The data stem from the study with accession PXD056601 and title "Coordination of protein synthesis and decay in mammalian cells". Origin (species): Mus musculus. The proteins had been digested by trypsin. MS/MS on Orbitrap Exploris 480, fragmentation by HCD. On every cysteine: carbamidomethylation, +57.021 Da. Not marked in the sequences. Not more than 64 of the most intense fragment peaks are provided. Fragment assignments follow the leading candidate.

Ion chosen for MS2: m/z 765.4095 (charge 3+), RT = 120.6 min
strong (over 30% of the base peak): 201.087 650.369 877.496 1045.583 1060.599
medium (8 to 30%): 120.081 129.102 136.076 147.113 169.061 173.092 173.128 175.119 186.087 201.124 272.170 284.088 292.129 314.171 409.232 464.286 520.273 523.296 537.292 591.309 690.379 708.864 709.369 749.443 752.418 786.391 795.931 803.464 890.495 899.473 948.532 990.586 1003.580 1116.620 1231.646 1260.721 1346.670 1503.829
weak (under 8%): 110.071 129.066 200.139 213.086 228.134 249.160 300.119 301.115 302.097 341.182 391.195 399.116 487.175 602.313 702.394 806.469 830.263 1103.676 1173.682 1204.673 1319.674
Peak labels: 175.119 -> y1 +R; 272.170 -> y2 +P; 409.232 -> y3 +H; 537.292 -> y4 +Q; 650.369 -> y5 +L; 749.443 -> y6 +V; 877.496 -> y7 +Q; 990.586 -> y8 +L; 1103.676 -> y9 +L; 1503.829 -> y13; 752.418 -> y13^2; 795.931 -> y14^2 +S; 201.087 -> b2 +AE; 314.171 -> b3 +L; 173.092 -> a2; 300.119 -> int(SPD); 391.195 -> int(YQV); 110.071 -> imm. H; 136.076 -> imm. Y
Matches: {"AELYQVSPDSTLLQVLQHPR": 0.99}
Chemical formula: C102H164N28O32; Precursor mass error: +0.0 ppm; Matched intensity: 35%; Protein: Tetratricopeptide repeat protein 4 (Ttc4, Q8R3H9); Position in protein: 336-355; Precursor neutral mass: 2293.207 Da
Probable co-eluting peptide: GQDDAPAGGIWGFIK, 2+, precursor 766.38. Ions: 147.113 -> y1; 186.087 -> b2; 301.115 -> b3; 464.286 -> y4; 487.175 -> b5; 948.532 -> y9; 1045.583 -> y10; 1116.620 -> y11; 1231.646 -> y12; 1346.670 -> y13